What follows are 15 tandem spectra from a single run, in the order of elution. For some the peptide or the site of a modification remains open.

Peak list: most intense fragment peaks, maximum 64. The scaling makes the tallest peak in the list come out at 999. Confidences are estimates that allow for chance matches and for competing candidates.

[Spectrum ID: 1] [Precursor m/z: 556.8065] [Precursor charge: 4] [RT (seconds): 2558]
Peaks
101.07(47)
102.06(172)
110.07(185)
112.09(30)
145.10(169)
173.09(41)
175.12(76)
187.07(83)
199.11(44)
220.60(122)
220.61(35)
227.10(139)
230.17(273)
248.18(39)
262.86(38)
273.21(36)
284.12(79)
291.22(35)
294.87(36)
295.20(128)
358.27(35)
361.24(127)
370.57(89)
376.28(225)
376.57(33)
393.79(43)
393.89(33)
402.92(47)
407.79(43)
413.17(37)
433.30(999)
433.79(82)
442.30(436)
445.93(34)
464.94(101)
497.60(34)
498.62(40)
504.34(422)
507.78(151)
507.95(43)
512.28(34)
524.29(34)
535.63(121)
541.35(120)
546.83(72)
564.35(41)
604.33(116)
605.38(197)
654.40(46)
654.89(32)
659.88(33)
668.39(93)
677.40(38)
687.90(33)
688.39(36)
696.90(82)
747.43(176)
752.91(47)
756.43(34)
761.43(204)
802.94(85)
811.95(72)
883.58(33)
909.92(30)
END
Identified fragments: y(2) (433.30); b(4)-H3PO4++ (442.30); y(3) (504.34); tag ion (230.17); y(1) (376.28); b(10)-H3PO4++ (761.43); y(4) (605.38); imm(E) (102.06); internal TA-CO (145.10); internal PE (227.10); b(6)++ (604.33); b(8)-H3PO4++ (668.39); internal EG (187.07); b(9)-H3PO4++ (696.90); internal PEG (284.12); b(11)-H3PO4++ (811.95); internal PE-CO (199.11); b(3)++ (407.79); internal TA (173.09); internal EPEG (413.17); b(9)+++ (497.60); b(4)-H3PO4 (883.58); imm(R-NH3) (112.09)
Putative peptide: (tmt)-RK(tmt)AS(ph)PEPEGETAGK(tmt)
Probability: 0.99
Elemental formula: C84[13C]12H162N22[15N]3O32P
Calculated monoisotopic mass: 2223.1869 Da
Protein match: Interferon regulatory factor 2-binding protein 1 (Irf2bp1, Q8R3Y8)
Position in protein: 381-394
Species: Mus musculus

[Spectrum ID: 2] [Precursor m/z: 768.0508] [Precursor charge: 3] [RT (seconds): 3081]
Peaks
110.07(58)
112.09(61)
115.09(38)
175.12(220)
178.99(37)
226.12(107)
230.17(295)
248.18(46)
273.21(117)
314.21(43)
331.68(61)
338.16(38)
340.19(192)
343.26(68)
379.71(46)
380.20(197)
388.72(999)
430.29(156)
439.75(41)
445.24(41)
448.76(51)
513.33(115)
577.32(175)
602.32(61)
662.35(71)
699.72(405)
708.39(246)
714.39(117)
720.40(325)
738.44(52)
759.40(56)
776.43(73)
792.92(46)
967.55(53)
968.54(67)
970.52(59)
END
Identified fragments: y(6)++ (388.72); tag ion (230.17); y(1) (175.12); y(6)-NH3++ (380.20); y(5)++ (340.19); b(3) (577.32); b(2) (430.29); b(3)-CH4SO (513.33); internal PQ (226.12); y(6) (776.43); y(5)-NH3 (662.35); b(1) (343.26); y(5)-NH3++ (331.68); imm(R-NH3) (112.09); internal PPHNR (602.32); imm(H) (110.07); y(6)-NH3 (759.40); b(8)-CH4SO (967.55); b(5)-CH4SO (738.44)
Putative peptide: (tmt)-LSM(ox)PQSAAVNTT(ph)PPHNRR
Probability: 0.80
Next best: (tmt)-LSM(ox)PQSAAVNT(ph)TPPHNRR, probability 0.05; (tmt)-LSM(ox)PQS(ph)AAVNTTPPHNRR, probability 0.05
Protein match: Ral GTPase-activating protein subunit beta (Ralgapb, Q8BQZ4)
Position in protein: 368-385
Species: Mus musculus

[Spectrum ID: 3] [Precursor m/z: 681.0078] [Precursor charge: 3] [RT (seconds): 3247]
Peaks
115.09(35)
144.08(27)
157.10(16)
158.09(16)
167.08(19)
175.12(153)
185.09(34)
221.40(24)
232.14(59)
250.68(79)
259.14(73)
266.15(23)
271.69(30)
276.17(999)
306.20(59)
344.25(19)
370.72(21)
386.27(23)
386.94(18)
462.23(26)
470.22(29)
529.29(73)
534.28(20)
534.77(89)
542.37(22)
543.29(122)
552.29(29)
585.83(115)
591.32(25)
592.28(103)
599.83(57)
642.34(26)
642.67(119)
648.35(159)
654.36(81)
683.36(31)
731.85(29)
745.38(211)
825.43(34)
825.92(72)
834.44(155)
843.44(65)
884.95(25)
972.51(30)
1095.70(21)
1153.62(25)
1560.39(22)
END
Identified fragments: y(2) (276.17); y(7) (745.38); precursor-H3PO4+++ (648.35); b(14)-H3PO4++ (834.44); y(1) (175.12); y(5)-H2O (543.29); b(8)++ (592.28); y(2)-NH3 (259.14); b(3)-H3PO4++ (306.20); b(9)-H3PO4++ (599.83); internal PS (185.09); y(9) (972.51); b(2)++ (271.69); internal PSVAD (470.22); b(11)-H2O++ (731.85); y(4) (462.23); b(1) (386.27); b(2) (542.37); b(4)-H3PO4++ (370.72); internal PS-H2O (167.08); y(1)-NH3 (158.09); internal PS-CO (157.10)
Putative peptide: (tmt)-RRS(ph)ESSGNLPSVADTR
Probability: 0.98
Elemental formula: C76[13C]4H139N27[15N]O32P
Calculated monoisotopic mass: 2039.9952 Da
Protein match: A-kinase anchor protein 1, mitochondrial (Akap1, O08715)
Position in protein: 99-114
Species: Mus musculus

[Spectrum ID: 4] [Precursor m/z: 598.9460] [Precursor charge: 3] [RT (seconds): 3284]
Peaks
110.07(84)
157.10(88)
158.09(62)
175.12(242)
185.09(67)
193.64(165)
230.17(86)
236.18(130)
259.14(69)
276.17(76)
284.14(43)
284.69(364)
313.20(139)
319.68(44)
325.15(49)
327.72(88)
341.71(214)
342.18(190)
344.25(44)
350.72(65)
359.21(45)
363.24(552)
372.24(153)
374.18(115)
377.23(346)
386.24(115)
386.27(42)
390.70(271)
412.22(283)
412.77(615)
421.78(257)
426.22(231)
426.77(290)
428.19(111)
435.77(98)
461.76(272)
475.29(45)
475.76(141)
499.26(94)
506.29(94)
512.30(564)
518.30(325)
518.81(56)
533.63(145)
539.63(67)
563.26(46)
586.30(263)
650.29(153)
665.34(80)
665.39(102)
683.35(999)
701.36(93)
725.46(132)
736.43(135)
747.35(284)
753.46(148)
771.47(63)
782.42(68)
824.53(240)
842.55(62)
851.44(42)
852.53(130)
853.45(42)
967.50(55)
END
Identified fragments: b(3)-H3PO4++ (284.69); b(6)-H3PO4++ (377.23); b(7)-H3PO4++ (426.77); y(7)-H3PO4 (747.35); b(5)++ (390.70); y(1) (175.12); b(6)++ (426.22); b(5)-H3PO4++ (341.71); b(1)++ (193.64); y(6)-H3PO4 (650.29); b(6)-H3PO4 (753.46); b(7)++ (475.76); b(4)-H3PO4++ (313.20); b(7)-H3PO4 (852.53); y(7)-H3PO4++ (374.18); tag ion (230.17); y(2) (276.17); y(2)-NH3 (259.14); y(1)-NH3 (158.09); b(9)-H3PO4++ (518.81); y(5)-H3PO4 (563.26); b(8)-H3PO4++ (475.29); y(3)-CH4SO (359.21); b(6) (851.44); b(1) (386.27)
Putative peptide: (tmt)-RLS(ph)GGAVPSAS(ph)M(ox)TR
Probability: 0.90
Next best: (tmt)-RLS(ph)GGAVPS(ph)ASM(ox)TR, probability 0.10
Elemental formula: C64[13C]4H122N21[15N]O28P2S
Calculated monoisotopic mass: 1793.8099 Da
Protein match: Protein NDRG4 (Ndrg4, Q8BTG7)
Position in protein: 296-309
Species: Mus musculus

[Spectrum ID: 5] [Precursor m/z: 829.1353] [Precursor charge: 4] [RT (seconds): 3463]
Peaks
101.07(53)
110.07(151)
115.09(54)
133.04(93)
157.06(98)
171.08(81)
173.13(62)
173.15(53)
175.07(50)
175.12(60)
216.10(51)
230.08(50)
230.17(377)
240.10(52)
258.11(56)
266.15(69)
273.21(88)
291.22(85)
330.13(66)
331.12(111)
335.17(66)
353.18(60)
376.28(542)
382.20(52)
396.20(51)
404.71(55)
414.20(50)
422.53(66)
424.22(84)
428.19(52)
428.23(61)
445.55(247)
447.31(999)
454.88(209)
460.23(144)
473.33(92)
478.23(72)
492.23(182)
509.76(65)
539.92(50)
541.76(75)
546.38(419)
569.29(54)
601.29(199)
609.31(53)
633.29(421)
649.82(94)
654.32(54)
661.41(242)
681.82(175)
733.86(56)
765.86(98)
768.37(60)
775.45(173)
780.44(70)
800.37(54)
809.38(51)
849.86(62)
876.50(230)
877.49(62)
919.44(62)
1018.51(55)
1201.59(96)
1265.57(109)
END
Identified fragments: y(2) (447.31); y(1) (376.28); b(10)-H3PO4++ (633.29); y(3) (546.38); tag ion (230.17); y(4) (661.41); y(6) (876.50); b(6)++ (492.23); b(11)-H3PO4++ (681.82); y(5) (775.45); imm(H) (110.07); internal TND (331.12); b(10)-H3PO4 (1265.57); internal SS-H2O (157.06); b(13)-H3PO4++ (765.86); imm(C(cam)) (133.04); b(7)++ (541.76); internal PPA (266.15); b(6)-CH4SO (919.44); b(14)-NH3++ (849.86); internal PPAS (353.18); b(7)-CH4SO (1018.51); b(4)-CH4SO (654.32); imm(Q) (101.07); b(5)++ (428.19); b(14)-H3PO4++ (809.38); internal TN (216.10); internal ND (230.08); internal SS (175.07)
Putative peptide: (tmt)-GM(ox)HM(ox)HQVGGS(ph)PPASSTSSC(cam)SLTNDVAK(tmt)
Probability: 0.99
Elemental formula: C126[13C]8H220N37[15N]2O50PS3
Calculated monoisotopic mass: 3312.4980 Da
Protein match: Regulatory-associated protein of mTOR (Rptor, Q8K4Q0)
Position in protein: 868-894
Species: Mus musculus

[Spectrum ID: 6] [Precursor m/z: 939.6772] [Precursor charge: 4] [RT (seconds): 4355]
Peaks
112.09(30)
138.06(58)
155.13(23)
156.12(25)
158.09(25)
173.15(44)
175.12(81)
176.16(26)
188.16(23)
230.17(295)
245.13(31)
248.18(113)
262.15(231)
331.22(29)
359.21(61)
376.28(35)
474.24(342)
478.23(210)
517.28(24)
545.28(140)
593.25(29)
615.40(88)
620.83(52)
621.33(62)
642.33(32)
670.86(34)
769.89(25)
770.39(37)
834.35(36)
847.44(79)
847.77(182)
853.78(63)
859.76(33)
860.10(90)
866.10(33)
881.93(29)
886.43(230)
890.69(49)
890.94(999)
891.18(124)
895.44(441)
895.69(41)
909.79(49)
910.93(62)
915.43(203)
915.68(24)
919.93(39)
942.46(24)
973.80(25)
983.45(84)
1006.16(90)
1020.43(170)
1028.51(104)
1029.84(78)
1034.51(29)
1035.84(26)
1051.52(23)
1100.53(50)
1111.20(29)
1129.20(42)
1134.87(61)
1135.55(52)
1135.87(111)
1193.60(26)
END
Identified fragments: b(2) (474.24); tag ion (230.17); y(2) (262.15); y(4) (478.23); y(10)-H3PO4 (1020.43); b(3) (545.28); b(7) (983.45); y(1) (175.12); b(1) (359.21); b(10)-H3PO4++ M+1 (770.39); b(8)++ (670.86); b(4) (642.33); y(2)-NH3 (245.13); imm(R-NH3) (112.09); y(5) (593.25); a(1) (331.22); b(10)-H3PO4++ (769.89); y(1)-NH3 (158.09); b(13)-H3PO4++ (942.46); a(3) (517.28)
Putative peptide: (tmt)-EDAPPEDK(tmt)ES(ph)ESEAK(tmt)LDGETAS(ph)DSESR
Probability: 0.45
Next best: (tmt)-EDAPPEDK(tmt)ES(ph)ESEAK(tmt)LDGET(ph)ASDSESR, probability 0.35; (tmt)-EDAPPEDK(tmt)ESES(ph)EAK(tmt)LDGETAS(ph)DSESR, probability 0.05; (tmt)-EDAPPEDK(tmt)ESES(ph)EAK(tmt)LDGET(ph)ASDSESR, probability 0.05
Protein match: Phosphatidate cytidylyltransferase 2 (Cds2, Q99L43)
Position in protein: 11-37
Species: Mus musculus

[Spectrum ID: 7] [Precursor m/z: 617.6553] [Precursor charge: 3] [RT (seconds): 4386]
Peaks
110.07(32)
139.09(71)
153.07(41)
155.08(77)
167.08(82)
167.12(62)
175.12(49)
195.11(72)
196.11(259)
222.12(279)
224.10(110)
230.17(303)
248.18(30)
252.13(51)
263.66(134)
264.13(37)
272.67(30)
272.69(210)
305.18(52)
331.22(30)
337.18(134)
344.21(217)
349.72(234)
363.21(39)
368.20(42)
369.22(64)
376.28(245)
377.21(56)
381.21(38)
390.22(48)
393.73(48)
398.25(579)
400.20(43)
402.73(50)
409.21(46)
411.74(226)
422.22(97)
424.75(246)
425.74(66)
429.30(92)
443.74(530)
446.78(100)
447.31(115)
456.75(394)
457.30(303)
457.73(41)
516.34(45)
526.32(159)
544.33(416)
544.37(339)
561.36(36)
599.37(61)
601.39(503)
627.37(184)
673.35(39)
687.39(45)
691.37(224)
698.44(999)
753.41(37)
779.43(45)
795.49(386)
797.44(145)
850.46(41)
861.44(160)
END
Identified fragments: y(5) (698.44); y(6)++ (398.25); y(4) (601.39); b(3) (544.33); y(6) (795.49); y(3) (544.37); b(2) (457.30); tag ion (230.17); y(1) (376.28); y(5)++ (349.72); b(4) (691.37); b(1) (344.21); y(3)++ (272.69); b(4)-CH4SO (627.37); b(6)-H3PO4 (861.44); b(3)-H2O (526.32); y(2) (447.31); y(7)++ (446.78); a(2) (429.30); internal PG (155.08); internal PP (195.11); internal PP-CO (167.12); internal PPG (252.13); a(3) (516.34); b(4)-H2O (673.35)
Putative peptide: (tmt)-NLSM(ox)TS(ph)PPPGPAK(tmt)
Probability: 0.70
Next best: (tmt)-NLSM(ox)T(ph)SPPPGPAK(tmt), probability 0.30
Protein match: Jouberin (Ahi1, Q8K3E5)
Position in protein: 851-863
Species: Mus musculus

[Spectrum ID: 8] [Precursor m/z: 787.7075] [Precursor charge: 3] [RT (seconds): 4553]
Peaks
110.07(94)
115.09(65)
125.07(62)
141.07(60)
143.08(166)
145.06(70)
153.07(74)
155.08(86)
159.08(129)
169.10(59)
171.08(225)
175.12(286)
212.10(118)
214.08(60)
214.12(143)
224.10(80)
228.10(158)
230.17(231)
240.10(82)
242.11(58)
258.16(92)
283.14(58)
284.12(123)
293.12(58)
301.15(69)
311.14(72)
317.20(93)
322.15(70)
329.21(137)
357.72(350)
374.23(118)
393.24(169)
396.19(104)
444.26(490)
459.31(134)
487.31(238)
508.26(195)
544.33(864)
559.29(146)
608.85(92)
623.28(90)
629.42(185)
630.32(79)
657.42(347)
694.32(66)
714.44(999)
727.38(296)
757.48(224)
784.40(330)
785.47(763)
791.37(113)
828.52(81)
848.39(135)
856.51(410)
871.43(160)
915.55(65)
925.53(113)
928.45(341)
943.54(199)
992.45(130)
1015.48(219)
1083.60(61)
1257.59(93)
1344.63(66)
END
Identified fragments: b(6) (714.44); b(4) (544.33); b(7) (785.47); y(4)-CH4SO (444.26); b(8) (856.51); b(5) (657.42); y(10)-CH4SO (928.45); y(8)-CH4SO (784.40); y(7)-CH4SO (727.38); y(1) (175.12); b(3) (487.31); tag ion (230.17); a(7) (757.48); y(11)-CH4SO (1015.48); b(9) (943.54); y(4) (508.26); a(5) (629.42); internal AA (143.08); y(9)-CH4SO (871.43); y(5)-CH4SO (559.29); y(8) (848.39); a(3) (459.31); y(10) (992.45); internal AS (159.08); internal PAD (284.12); b(2) (374.23); y(7) (791.37); b(9)-H2O (925.53); y(7)++ (396.19); b(1) (317.20); y(2)-CH4SO (258.16); y(5) (623.28); internal GP (155.08); a(8) (828.52); internal SGP-H2O (224.10); y(6)-CH4SO (630.32); y(2)-NH3++ (153.07); y(2) (322.15); internal SG (145.06); internal AASA (301.15); y(6) (694.32); a(9) (915.55); internal AA-CO (115.09); b(11)-H3PO4 (1083.60); internal AS-H2O (141.07); internal PA (169.10); internal SGP (242.11)
Putative peptide: (tmt)-SGLGLGAASAS(ph)TSGSGPADSVM(ox)R
Probability: 0.40
Next best: (tmt)-SGLGLGAASASTS(ph)GSGPADSVM(ox)R, probability 0.40; (tmt)-SGLGLGAASAST(ph)SGSGPADSVM(ox)R, probability 0.15
Protein match: Microtubule-associated protein 6 (Map6, Q7TSJ2)
Position in protein: 98-120
Species: Mus musculus

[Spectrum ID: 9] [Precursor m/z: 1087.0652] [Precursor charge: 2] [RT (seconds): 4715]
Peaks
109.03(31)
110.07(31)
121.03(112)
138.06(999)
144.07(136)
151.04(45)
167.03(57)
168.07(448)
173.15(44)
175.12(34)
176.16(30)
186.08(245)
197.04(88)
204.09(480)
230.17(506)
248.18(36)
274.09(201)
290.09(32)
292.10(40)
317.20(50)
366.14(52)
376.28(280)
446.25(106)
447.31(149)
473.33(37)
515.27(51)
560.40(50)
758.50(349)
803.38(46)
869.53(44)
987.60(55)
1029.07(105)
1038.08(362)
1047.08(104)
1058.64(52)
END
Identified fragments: tag ion (230.17); precursor-H3PO4++ (1038.08); y(5) (758.50); y(1) (376.28); y(2) (447.31); b(2) (446.25); y(7) (987.60); y(8) (1058.64); b(3)-H3PO4 (515.27); y(3) (560.40); b(1) (317.20); b(6)-H3PO4 (803.38); y(6)-NH3 (869.53)
Putative peptide: (tmt)-SES(ph)NSSITATQPTLAK(tmt)
Probability: 0.65
Next best: (tmt)-SESNS(ph)SITATQPTLAK(tmt), probability 0.15; (tmt)-SESNSS(ph)ITATQPTLAK(tmt), probability 0.15
Protein match: Dystonin (Dst, Q91ZU6)
Position in protein: 7184-7199
Species: Mus musculus

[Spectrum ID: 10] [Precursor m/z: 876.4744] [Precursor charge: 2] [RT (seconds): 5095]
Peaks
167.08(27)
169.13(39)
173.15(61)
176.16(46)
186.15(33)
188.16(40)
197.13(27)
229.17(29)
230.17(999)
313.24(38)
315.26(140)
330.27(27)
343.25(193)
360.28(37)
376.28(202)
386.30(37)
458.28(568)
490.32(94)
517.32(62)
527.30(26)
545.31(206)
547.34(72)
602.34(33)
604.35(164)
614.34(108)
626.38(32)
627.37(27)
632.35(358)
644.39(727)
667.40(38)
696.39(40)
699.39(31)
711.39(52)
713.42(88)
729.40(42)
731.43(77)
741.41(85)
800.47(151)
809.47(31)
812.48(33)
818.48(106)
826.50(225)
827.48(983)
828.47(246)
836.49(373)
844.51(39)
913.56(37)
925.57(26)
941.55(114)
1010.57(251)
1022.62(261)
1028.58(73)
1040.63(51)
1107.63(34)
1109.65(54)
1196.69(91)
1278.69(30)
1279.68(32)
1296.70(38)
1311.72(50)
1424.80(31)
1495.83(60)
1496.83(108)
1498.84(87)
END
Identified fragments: tag ion (230.17); precursor-H3PO4++ (827.48); y(4) (644.39); b(2) (458.28); b(4) (632.35); y(8)-H3PO4 (1022.62); b(8)-H3PO4 (1010.57); b(6) (828.47); y(6)-H3PO4 (826.50); b(3) (545.31); y(1) (376.28); b(1) (343.25); a(4) (604.35); a(6) (800.47); a(1) (315.26); b(7) (941.55); b(4)-H2O (614.34); y(2) (490.32); y(10)-H3PO4 (1196.69); y(5)-H3PO4 (713.42); y(3) (547.34); a(3) (517.32); y(9)-H3PO4 (1109.65); b(5)-H2O (711.39); y(11)-H3PO4 (1311.72); b(5) (729.40); internal PV-CO (169.13); a(7) (913.56); b(9)-H3PO4 (1107.63); y(4)-H2O (626.38); b(11)-H3PO4 (1278.69); internal PV (197.13); y(4)-NH3 (627.37); y(7)-H3PO4 (925.57); b(3)-H2O (527.30)
Putative peptide: (tmt)-LDSSPVLS(ph)PGNK(tmt)
Probability: 0.99
Elemental formula: C68[13C]8H129N16[15N]2O26P
Calculated monoisotopic mass: 1750.9272 Da
Protein match: Misshapen-like kinase 1 (Mink1, Q9JM52)
Position in protein: 743-754
Species: Mus musculus

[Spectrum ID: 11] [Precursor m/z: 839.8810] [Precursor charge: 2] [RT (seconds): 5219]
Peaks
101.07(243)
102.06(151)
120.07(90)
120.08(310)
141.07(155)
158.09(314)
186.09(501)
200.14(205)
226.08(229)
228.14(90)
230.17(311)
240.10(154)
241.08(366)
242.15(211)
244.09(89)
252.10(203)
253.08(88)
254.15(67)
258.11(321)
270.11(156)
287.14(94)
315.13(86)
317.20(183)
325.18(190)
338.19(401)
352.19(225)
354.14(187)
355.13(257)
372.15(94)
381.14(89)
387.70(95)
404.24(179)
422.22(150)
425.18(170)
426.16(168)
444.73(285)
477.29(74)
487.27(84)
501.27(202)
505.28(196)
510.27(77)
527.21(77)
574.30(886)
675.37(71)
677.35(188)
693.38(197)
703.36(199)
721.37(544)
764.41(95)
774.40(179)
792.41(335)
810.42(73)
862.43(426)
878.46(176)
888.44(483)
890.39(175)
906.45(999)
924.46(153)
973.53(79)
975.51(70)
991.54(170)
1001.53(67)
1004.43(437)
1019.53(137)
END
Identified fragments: b(7)-H3PO4 (906.45); b(4)-H3PO4 (574.30); b(5)-H3PO4 (721.37); b(7) (1004.43); b(6)-H3PO4 (792.41); tag ion (230.17); imm(F) (120.08); imm(Q) (101.07); b(3) (505.28); internal QEN-H2O (354.14); b(1) (317.20); b(2) (404.24); b(6) (890.39); y(1)-H2O (102.06); b(8)-H3PO4 (1019.53); internal QEN (372.15); y(3)-H2O (287.14); y(1) (120.07); internal ENA (315.13); b(3)-H2O (487.27); a(3) (477.29)
Putative peptide: (tmt)-SSTS(ph)FANIQENAT
Probability: 0.98
Elemental formula: C64[13C]4H109N17[15N]O29P
Calculated monoisotopic mass: 1677.7450 Da
Protein match: Osteopetrosis-associated transmembrane protein 1 (Ostm1, Q8BGT0)
Position in protein: 326-338
Species: Mus musculus

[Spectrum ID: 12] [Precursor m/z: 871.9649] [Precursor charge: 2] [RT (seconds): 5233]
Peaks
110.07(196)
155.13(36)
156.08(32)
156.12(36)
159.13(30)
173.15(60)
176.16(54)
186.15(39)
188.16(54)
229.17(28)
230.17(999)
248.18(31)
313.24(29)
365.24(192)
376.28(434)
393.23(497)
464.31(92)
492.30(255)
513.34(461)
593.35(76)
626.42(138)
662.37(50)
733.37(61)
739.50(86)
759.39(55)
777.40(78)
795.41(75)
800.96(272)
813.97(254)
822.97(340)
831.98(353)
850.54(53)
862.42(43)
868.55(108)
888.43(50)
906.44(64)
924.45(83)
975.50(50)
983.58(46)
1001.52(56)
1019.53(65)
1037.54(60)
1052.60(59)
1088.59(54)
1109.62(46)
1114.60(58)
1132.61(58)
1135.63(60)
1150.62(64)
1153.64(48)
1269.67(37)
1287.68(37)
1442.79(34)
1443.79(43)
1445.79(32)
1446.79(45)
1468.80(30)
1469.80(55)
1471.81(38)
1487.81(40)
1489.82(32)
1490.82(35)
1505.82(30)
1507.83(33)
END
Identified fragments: tag ion (230.17); b(1) (393.23); y(2) (513.34); y(1) (376.28); precursor-H3PO4++ (822.97); b(2) (492.30); imm(H) (110.07); a(1) (365.24); y(3) (626.42); y(5) (868.55); a(2) (464.31); y(4) (739.50); b(5)-H3PO4 (777.40); b(3) (593.35); b(7)-H3PO4 (1019.53); b(6)-H3PO4 (906.44); y(7)-H3PO4 (1052.60); b(8)-H3PO4 (1132.61); y(5)-H2O (850.54); b(4)-H3PO4 (662.37); y(8)-H3PO4 (1153.64); y(6) (983.58); b(9)-H3PO4 (1269.67)
Putative peptide: (tmt)-YVTS(ph)DELLHK(tmt)
Probability: 0.99
Elemental formula: C70[13C]8H126N15[15N]2O25P
Calculated monoisotopic mass: 1741.9057 Da
Protein match: Prickle-like protein 2 (Prickle2, Q80Y24)
Position in protein: 804-813
Species: Mus musculus

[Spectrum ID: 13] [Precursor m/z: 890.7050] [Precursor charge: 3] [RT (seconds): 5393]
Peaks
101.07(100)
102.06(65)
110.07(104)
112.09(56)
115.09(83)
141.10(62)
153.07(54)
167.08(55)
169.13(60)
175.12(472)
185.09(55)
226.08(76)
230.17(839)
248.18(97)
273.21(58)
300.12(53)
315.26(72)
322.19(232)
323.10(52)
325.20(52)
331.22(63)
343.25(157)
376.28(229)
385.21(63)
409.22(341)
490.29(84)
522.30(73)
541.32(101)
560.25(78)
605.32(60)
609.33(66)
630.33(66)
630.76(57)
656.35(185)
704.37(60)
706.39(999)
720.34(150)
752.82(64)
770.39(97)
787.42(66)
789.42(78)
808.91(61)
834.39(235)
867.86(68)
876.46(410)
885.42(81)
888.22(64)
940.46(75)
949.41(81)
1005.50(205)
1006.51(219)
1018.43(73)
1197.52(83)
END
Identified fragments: y(6) (706.39); tag ion (230.17); y(1) (175.12); y(8)-CH4SO (876.46); y(3) (409.22); b(5) (834.39); y(2) (322.19); y(9)-CH4SO M+1 (1006.51); y(9)-CH4SO (1005.50); b(4)-CH4SO (656.35); b(1) (343.25); b(4) (720.34); b(3)-CH4SO (541.32); imm(Q) (101.07); b(5)-CH4SO (770.39); b(2) (490.29); b(6) (949.41); b(6)-CH4SO (885.42); y(7)-CH4SO (789.42); y(8) (940.46); b(7)-H3PO4 (1018.43); y(4) (522.30); a(1) (315.26); y(5) (609.33); imm(E) (102.06); internal PSLS (385.21); b(3) (605.32); imm(R-NH3) (112.09); internal PS-H2O (167.08); internal PS (185.09)
Putative peptide: (tmt)-LM(ox)DDNDS(ph)ENNQESM(ox)PSLSFR
Probability: 0.90
Next best: (tmt)-LM(ox)DDNDSENNQES(ph)M(ox)PSLSFR, probability 0.05
Elemental formula: C101[13C]4H166N28[15N]O46PS2
Calculated monoisotopic mass: 2669.0825 Da
Protein match: A-type voltage-gated potassium channel KCND3 (Kcnd3, Q9Z0V1)
Position in protein: 147-166
Species: Mus musculus

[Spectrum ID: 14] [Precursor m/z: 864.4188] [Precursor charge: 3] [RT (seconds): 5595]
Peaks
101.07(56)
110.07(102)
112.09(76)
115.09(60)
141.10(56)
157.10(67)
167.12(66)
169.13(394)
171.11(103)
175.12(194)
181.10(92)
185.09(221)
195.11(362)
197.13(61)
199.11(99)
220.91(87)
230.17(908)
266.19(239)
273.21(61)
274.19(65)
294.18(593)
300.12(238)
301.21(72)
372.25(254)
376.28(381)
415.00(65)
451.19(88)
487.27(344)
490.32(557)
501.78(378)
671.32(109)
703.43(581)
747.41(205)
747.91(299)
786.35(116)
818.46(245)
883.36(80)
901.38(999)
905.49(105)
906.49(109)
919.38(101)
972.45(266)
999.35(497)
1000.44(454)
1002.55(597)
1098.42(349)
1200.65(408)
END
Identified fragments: b(7)-H3PO4 (901.38); tag ion (230.17); y(8) (1002.55); internal VPP (294.18); y(5) (703.43); y(2) (490.32); b(7) (999.35); b(8)-H3PO4 (1000.44); y(10) (1200.65); internal VP-CO (169.13); y(1) (376.28); y(8)++ (501.78); internal PP (195.11); b(8) (1098.42); b(3) (487.27); y(13)++ M+1 (747.91); b(2) (372.25); y(6) (818.46); internal PSD (300.12); internal PS (185.09); y(13)++ (747.41); b(6)-H3PO4 (786.35); y(7) M+1 (906.49); b(5)-H3PO4 (671.32); y(7) (905.49); internal PT-CO (171.11); internal PT (199.11); internal PT-H2O (181.10); b(1) (301.21); internal GV (157.10); internal PP-CO (167.12); a(1) (273.21); internal VP (197.13)
Putative peptide: (tmt)-AADS(ph)DDDVPPVPTPSDGGVNK(tmt)
Probability: 0.99
Elemental formula: C101[13C]8H174N25[15N]2O43P
Calculated monoisotopic mass: 2590.2206 Da
Protein match: Target of EGR1 protein 1 (Toe1, Q9D2E2)
Position in protein: 2-22
Species: Mus musculus

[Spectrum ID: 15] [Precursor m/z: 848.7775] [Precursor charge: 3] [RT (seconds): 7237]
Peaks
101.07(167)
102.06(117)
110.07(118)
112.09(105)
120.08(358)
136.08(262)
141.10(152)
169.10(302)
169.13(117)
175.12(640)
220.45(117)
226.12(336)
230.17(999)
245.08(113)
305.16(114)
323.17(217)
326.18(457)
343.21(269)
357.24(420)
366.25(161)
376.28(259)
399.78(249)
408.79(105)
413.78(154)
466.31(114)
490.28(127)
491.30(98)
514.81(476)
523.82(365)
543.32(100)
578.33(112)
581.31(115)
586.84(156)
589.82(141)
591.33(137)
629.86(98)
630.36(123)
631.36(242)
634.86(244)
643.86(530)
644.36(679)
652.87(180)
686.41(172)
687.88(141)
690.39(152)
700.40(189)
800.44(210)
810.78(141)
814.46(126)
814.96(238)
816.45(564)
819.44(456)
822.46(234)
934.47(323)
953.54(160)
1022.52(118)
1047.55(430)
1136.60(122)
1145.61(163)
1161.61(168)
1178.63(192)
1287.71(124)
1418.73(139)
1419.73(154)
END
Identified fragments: tag ion (230.17); b(9)-H3PO4++ M+1 (644.36); y(1) (175.12); b(9)-H3PO4++ (643.86); b(6)-H3PO4++ (514.81); y(3)-NH3 (326.18); y(7) (819.44); y(9) (1047.55); b(3)-H3PO4++ (357.24); imm(F) (120.08); y(8) (934.47); y(3) (343.21); b(12)-H3PO4++ M+1 (814.96); b(10)-H3PO4++ (700.40); b(8)-H3PO4++ (586.84); b(4)-H3PO4++ (413.78); y(13) M+1 (1419.73); y(6) (690.39); y(13) (1418.73); y(5) (591.33); y(4) (490.28); b(12)-H3PO4++ (814.46); imm(E) (102.06); imm(R-NH3) (112.09); b(7)-H3PO4++ (543.32)
Putative peptide: (tmt)-K(tmt)GS(ph)ISDGSNILDEVTFPAR
Probability: 0.95
Next best: (tmt)-K(tmt)GSIS(ph)DGSNILDEVTFPAR, probability 0.05
Elemental formula: C102[13C]8H181N26[15N]2O38P
Calculated monoisotopic mass: 2543.3038 Da
Protein match: Membrane protein MLC1 (Mlc1, Q8VHK5)
Position in protein: 181-199
Species: Mus musculus

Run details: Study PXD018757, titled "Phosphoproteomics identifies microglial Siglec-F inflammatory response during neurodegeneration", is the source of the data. The sample was sourced from Mus musculus. Conditions of this sample: method: TMT labelled, phosphopeptide enrichment, LC-MS/MS. The sample was digested using trypsin. Peptides were fragmented with HCD.